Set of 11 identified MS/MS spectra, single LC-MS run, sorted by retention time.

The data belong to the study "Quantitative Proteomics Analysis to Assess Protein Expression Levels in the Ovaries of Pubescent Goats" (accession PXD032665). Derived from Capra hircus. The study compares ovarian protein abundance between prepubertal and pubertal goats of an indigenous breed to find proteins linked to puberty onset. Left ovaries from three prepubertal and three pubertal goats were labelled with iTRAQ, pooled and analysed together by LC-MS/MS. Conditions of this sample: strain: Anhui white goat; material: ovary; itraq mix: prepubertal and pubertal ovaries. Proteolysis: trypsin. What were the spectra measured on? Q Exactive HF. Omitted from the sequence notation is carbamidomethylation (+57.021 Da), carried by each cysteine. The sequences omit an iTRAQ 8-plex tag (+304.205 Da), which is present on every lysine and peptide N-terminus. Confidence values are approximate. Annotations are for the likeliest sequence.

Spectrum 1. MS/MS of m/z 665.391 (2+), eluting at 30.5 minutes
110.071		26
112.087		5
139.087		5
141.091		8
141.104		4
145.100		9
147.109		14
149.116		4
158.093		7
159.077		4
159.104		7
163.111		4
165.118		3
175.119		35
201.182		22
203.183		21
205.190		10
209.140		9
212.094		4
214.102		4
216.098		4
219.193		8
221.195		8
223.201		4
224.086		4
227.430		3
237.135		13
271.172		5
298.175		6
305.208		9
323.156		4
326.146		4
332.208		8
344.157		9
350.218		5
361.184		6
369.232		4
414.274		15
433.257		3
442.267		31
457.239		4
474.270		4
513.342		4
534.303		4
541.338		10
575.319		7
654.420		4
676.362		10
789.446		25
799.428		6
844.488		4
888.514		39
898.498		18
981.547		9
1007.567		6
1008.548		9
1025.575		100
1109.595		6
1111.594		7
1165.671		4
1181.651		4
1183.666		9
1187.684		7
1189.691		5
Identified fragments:
mz,ion
175.119,y1+ +R
361.184,y3+ +GE
474.270,y4+ +L
575.319,y5+ +T
676.362,y6+ +T
789.446,y7+ +L
888.514,y8+ +V
442.267,b1+ +H
541.338,b2+ +V
654.420,b3+ +L
158.093,y1-NH3+
344.157,y3-NH3+
457.239,y4-NH3+
369.232,b4-H2O++
414.274,a1+
513.342,a2+
110.071,imm H
112.087,imm R-NH3
Putative peptide: HVLTTLGER
ID confidence: near certain
Alternative assignments: none found
Share of listed intensity explained: 37%; Protein: Myosin light chain 6B (MYL6B, A0A8C2Y433); Precursor neutral mass: 1328.767 Da; Order not fixed by the main ion series: G7-E8

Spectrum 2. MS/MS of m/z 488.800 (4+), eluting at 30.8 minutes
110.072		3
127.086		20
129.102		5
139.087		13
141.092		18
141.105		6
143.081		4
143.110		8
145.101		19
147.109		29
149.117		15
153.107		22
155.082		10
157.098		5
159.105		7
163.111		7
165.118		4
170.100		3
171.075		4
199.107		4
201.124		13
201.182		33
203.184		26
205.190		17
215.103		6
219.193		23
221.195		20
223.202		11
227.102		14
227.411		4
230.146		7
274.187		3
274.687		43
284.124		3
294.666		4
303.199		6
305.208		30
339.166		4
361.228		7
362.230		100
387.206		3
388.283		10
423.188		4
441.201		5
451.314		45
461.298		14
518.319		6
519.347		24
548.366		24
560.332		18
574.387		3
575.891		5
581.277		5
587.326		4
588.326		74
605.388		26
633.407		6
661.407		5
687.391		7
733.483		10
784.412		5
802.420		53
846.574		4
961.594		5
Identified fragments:
mz,ion
451.314,y1+ +K
548.366,y2+ +P
274.687,y2++
605.388,y3+ +G
303.199,y3++
519.347,y4++ +K
575.891,y5++ +I
633.407,y6++ +D
362.230,b1+ +G
588.326,b3+ +PE
687.391,b4+ +V
802.420,b5+ +D
784.412,b5-H2O+
560.332,a3+
127.086,internal GP-CO
155.082,internal GP
199.107,internal PE-CO
215.103,internal VD
227.102,internal PE
305.208,tag ion
Putative peptide: GPEVDIKGPK
ID confidence: near certain
Alternative assignments: none found
Share of listed intensity explained: 55%; Precursor neutral mass: 1951.171 Da; Order not fixed by the main ion series: P2-E3

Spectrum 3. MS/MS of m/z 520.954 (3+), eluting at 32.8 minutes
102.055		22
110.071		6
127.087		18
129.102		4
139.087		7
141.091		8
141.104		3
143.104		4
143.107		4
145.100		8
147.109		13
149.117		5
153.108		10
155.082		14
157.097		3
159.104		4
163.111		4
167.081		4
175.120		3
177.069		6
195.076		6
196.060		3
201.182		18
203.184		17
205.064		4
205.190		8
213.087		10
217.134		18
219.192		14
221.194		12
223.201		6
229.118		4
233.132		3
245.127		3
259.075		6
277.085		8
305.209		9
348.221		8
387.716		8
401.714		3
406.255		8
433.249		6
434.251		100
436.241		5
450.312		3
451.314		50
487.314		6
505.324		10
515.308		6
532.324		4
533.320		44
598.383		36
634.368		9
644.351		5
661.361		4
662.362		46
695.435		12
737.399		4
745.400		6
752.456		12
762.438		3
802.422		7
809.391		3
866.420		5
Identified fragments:
mz,ion
451.314,y1+ +K
598.383,y2+ +F
695.435,y3+ +P
348.221,y3++
752.456,y4+ +G
434.251,b1+ +E
533.320,b2+ +V
662.362,b3+ +E
809.391,b4+ +M(ox)
866.420,b5+ +G
515.308,b2-H2O+
644.351,b3-H2O+
745.400,b4-CH4SO+
802.422,b5-CH4SO+
406.255,a1+
505.324,a2+
634.368,a3+
127.087,internal GP-CO
155.082,internal GP
177.069,internal M(ox)G-CO
205.064,internal M(ox)G
217.134,internal PF-CO
229.118,internal VE
245.127,internal PF
259.075,internal EM(ox)-H2O
277.085,internal EM(ox)
102.055,imm E
305.209,tag ion
Putative peptide: EVEM(ox)GPFK
ID confidence: near certain
Alternative assignments: none found
Share of listed intensity explained: 67%; Precursor neutral mass: 1559.840 Da; Order not fixed by the main ion series: none

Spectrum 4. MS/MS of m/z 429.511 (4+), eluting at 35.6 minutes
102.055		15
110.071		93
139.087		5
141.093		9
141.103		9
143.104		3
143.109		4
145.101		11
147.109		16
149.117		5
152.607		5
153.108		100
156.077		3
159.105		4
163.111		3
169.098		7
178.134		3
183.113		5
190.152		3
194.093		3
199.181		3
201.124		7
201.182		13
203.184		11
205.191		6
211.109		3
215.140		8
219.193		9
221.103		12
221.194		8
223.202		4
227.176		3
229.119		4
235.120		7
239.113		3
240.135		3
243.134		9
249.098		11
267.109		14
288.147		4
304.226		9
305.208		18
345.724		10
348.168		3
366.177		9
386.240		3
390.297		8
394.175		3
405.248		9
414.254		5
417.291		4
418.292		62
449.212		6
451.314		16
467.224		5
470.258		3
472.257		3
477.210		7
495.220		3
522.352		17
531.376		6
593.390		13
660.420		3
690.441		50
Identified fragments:
mz,ion
451.314,y1+ +K
522.352,y2+ +A
593.390,y3+ +A
690.441,y4+ +P
345.724,y4++
414.254,y5++ +H
418.292,b1+ +L
531.376,b2+ +L
660.420,b3+ +E
470.258,y6-NH3++
390.297,a1+
240.135,internal PAA
348.168,internal VEH-H2O
366.177,internal VEH
495.220,internal EVEH
102.055,imm E
110.071,imm H
Putative peptide: LLEVEHPAAK
ID confidence: near certain
Alternative assignments: none found
Share of listed intensity explained: 44%; Precursor neutral mass: 1714.015 Da; Order not fixed by the main ion series: V4-E5

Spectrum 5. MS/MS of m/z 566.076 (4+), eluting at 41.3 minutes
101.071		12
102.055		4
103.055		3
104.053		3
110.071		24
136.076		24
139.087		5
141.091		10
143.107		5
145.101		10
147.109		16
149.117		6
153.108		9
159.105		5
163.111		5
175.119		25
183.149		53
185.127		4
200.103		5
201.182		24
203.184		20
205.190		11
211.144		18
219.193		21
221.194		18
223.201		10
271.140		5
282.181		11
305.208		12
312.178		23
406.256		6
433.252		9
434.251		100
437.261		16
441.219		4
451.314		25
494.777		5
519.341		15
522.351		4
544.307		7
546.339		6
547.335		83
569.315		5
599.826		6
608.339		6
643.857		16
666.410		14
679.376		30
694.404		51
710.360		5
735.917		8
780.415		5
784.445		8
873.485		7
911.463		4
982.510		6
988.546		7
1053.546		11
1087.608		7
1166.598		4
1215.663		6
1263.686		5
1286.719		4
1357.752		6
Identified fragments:
mz,ion
175.119,y1+ +R
312.178,y2+ +H
441.219,y3+ +E
437.261,y4++ +K
988.546,y5+ +D
494.777,y5++
1087.608,y6+ +V
544.307,y6++
1215.663,y7+ +Q
608.339,y7++
1286.719,y8+ +A
643.857,y8++
1357.752,y9+ +A
679.376,y9++
735.917,y10++ +I
784.445,y11++ +P
434.251,b1+ +E
547.335,b2+ +L
694.404,b3+ +F
599.826,y7-NH3++
406.256,a1+
519.341,a2+
666.410,a3+
183.149,internal PI-CO
185.127,internal IA
200.103,internal AQ
211.144,internal PI
271.140,internal AAQ
282.181,internal PIA
101.071,imm Q
102.055,imm E
110.071,imm H
Putative peptide: ELFPIAAQVDKEHR
ID confidence: near certain
Alternative assignments: none found
Share of listed intensity explained: 65%; Precursor neutral mass: 2260.275 Da; Order not fixed by the main ion series: none

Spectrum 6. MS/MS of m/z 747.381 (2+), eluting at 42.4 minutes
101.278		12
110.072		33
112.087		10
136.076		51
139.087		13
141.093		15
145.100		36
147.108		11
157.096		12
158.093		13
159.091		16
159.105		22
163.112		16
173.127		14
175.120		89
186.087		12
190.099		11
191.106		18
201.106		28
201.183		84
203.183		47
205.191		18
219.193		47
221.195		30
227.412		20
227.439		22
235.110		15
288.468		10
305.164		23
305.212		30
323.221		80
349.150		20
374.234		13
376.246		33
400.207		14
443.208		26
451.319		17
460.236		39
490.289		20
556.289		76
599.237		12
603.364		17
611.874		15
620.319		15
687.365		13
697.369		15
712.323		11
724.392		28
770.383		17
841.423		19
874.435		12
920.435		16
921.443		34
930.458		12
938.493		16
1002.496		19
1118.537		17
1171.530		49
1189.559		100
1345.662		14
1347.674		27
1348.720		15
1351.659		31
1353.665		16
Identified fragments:
mz,ion
175.120,y1+ +R
556.289,y4+ +AYF
770.383,y6+ +VD
841.423,y7+ +A
1118.537,y9+ +NY
376.246,b1+ +A
490.289,b2+ +N
724.392,b4+ +YA
938.493,b6+ +VD
158.093,y1-NH3+
305.164,y2-NH3+
349.150,internal NYA
112.087,imm R-NH3
136.076,imm Y
305.212,tag ion
Putative peptide: ANYAVDAYFR
ID confidence: near certain
Alternative assignments: none found
Share of listed intensity explained: 28%; Precursor neutral mass: 1492.747 Da; Order not fixed by the main ion series: V5-D6, A7-F9

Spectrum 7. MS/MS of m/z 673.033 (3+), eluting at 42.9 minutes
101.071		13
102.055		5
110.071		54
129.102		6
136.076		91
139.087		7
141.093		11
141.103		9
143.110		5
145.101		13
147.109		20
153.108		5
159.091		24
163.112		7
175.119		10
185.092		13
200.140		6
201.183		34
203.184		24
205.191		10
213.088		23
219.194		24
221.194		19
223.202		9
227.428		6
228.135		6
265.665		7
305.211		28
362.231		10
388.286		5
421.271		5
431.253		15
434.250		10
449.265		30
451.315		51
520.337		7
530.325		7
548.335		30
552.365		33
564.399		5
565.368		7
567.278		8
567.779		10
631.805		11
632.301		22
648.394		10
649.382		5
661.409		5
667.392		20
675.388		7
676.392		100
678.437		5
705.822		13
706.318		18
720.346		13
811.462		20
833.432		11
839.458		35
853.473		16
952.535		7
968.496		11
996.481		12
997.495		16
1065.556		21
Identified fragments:
mz,ion
451.315,y1+ +K
552.365,y2+ +T
667.392,y3+ +D
853.473,y4+ +W
968.496,y5+ +D
1065.556,y6+ +P
362.231,b1+ +G
449.265,b2+ +S
548.335,b3+ +V
676.392,b4+ +Q
839.458,b5+ +Y
952.535,b6+ +L
649.382,y3-H2O+
431.253,b2-H2O+
530.325,b3-H2O+
421.271,a2+
520.337,a3+
648.394,a4+
811.462,a5+
185.092,internal PD-CO
200.140,internal VQ-CO
213.088,internal PD
228.135,internal VQ
101.071,imm Q
136.076,imm Y
159.091,imm W
305.211,tag ion
Putative peptide: GSVQYLPDWDTK
ID confidence: near certain
Alternative assignments: none found
Share of listed intensity explained: 58%; Precursor neutral mass: 2016.077 Da; Order not fixed by the main ion series: none

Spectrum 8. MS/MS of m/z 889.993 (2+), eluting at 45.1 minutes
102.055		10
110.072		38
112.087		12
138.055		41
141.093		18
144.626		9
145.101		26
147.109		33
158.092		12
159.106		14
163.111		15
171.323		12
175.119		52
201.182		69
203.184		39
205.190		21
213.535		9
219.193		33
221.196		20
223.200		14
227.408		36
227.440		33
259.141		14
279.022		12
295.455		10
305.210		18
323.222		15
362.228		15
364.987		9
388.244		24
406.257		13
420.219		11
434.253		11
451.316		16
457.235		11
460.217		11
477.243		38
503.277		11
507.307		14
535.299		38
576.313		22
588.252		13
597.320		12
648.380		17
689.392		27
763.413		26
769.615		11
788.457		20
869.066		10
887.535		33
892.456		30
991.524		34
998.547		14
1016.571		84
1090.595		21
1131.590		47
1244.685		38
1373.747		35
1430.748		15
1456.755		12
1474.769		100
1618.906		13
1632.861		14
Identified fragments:
mz,ion
175.119,y1+ +R
420.219,y4+ +GST
477.243,y5+ +G
576.313,y6+ +V
689.392,y7+ +L
788.457,y8+ +V
887.535,y9+ +V
1016.571,y10+ +E
1131.590,y11+ +D
1244.685,y12+ +I
1373.747,y13+ +E
406.257,b1+ +T
535.299,b2+ +E
648.380,b3+ +I
763.413,b4+ +D
892.456,b5+ +E
991.524,b6+ +V
1090.595,b7+ +V
158.092,y1-NH3+
259.141,y2-NH3+
460.217,y5-NH3+
998.547,y10-H2O+
507.307,a2+
102.055,imm E
112.087,imm R-NH3
305.210,tag ion
Putative peptide: TEIDEVVLVGGSTR
ID confidence: near certain
Alternative assignments: none found
Share of listed intensity explained: 46%; Precursor neutral mass: 1777.971 Da; Order not fixed by the main ion series: G11-T13

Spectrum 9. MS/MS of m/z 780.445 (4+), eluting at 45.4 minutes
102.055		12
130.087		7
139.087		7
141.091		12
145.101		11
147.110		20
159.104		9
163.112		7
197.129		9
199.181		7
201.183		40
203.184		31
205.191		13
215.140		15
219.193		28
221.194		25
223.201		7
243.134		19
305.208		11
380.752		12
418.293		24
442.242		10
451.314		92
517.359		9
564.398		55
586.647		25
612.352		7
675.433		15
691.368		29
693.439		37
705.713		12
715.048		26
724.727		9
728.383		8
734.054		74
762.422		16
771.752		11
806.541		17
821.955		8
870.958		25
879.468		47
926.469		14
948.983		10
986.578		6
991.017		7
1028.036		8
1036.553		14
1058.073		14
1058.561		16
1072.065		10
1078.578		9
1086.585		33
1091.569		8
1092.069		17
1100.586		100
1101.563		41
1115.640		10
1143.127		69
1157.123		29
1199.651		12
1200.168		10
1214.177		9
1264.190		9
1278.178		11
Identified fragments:
mz,ion
451.314,y1+ +K
564.398,y2+ +I
693.439,y3+ +E
806.541,y4+ +L
418.293,b1+ +I
517.359,b2+ +V
380.752,b4++ +SR
986.578,b6+ +PE
1115.640,b7+ +E
821.955,b11++
879.468,b12++ +D
586.647,b12+++
1036.553,b16++
691.368,b16+++
1072.065,b17++ +A
715.048,b17+++
1100.586,b18++ +G
734.054,b18+++
1157.123,b19++ +L
771.752,b19+++
1278.178,b21++ +LE
675.433,y3-H2O+
1058.073,y17-H2O++
1058.561,y17-NH3++
870.958,b12-NH3++
1028.036,b16-NH3++
1091.569,b18-H2O++
1092.069,b18-NH3++
215.140,internal EL-CO
243.134,internal EL
102.055,imm E
Putative peptide: IVSRPEELREEDVGTGAGLLEIK
ID confidence: near certain
Alternative assignments: none found
Share of listed intensity explained: 60%; Precursor neutral mass: 3117.751 Da; Order not fixed by the main ion series: S3-R4, P5-E6, L8-E11, V13-G16

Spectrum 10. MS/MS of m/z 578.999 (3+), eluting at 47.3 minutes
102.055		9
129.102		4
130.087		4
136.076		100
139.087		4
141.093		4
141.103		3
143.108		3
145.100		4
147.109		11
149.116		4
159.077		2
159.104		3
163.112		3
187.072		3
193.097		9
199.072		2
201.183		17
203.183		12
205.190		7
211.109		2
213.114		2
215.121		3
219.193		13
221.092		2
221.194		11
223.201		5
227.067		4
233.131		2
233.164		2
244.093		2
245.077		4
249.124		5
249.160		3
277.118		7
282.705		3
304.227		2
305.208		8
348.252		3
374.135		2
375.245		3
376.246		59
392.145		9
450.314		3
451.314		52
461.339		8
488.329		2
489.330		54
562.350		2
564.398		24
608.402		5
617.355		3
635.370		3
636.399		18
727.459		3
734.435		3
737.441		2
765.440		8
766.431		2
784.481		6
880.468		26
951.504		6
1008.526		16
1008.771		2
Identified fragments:
mz,ion
451.314,y1+ +K
564.398,y2+ +L
282.705,y2++
727.459,y3+ +Y
784.481,y4+ +G
376.246,b1+ +A
489.330,b2+ +I
636.399,b3+ +F
765.440,b4+ +E
880.468,b5+ +D
951.504,b6+ +A
1008.526,b7+ +G
348.252,a1+
461.339,a2+
608.402,a3+
737.441,a4+
159.077,internal DA-CO
187.072,internal DA
193.097,internal GY-CO
221.092,internal GY
244.093,internal DAG
245.077,internal ED
277.118,internal FE
392.145,internal FED
102.055,imm E
136.076,imm Y
305.208,tag ion
Putative peptide: AIFEDAGYLK
ID confidence: near certain
Alternative assignments: none found
Share of listed intensity explained: 74%; Precursor neutral mass: 1733.975 Da; Order not fixed by the main ion series: none

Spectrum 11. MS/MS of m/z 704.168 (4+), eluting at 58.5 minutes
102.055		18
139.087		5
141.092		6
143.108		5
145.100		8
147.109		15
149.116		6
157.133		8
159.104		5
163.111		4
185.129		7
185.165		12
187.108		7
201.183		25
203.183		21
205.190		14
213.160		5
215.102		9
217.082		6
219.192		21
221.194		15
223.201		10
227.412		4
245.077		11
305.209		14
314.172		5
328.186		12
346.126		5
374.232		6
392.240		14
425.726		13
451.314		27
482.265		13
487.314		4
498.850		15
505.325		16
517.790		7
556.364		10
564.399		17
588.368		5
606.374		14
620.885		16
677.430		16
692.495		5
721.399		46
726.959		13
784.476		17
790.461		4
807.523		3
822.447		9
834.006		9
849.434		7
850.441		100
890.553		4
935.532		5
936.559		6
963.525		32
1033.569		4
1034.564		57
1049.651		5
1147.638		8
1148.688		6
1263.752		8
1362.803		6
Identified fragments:
mz,ion
451.314,y1+ +K
564.399,y2+ +L
498.850,y3++ +K
556.364,y4++ +D
620.885,y5++ +E
677.430,y6++ +L
726.959,y7++ +V
784.476,y8++ +D
834.006,y9++ +V
890.553,y10++ +L
392.240,b1+ +S
505.325,b2+ +L
606.374,b3+ +T
721.399,b4+ +D
850.441,b5+ +E
963.525,b6+ +L
1034.564,b7+ +A
1147.638,b8+ +L
487.314,b2-H2O+
588.368,b3-H2O+
822.447,a5+
935.532,a6+
185.165,internal LV-CO
187.108,internal VD-CO
213.160,internal LV
215.102,internal VD
217.082,internal TD
245.077,internal DE
314.172,internal ELA
328.186,internal LVD
790.461,internal LEDK
102.055,imm E
305.209,tag ion
Putative peptide: SLTDELALVDVLEDKLK
ID confidence: near certain
Alternative assignments: none found
Share of listed intensity explained: 67%; Precursor neutral mass: 2812.643 Da; Order not fixed by the main ion series: none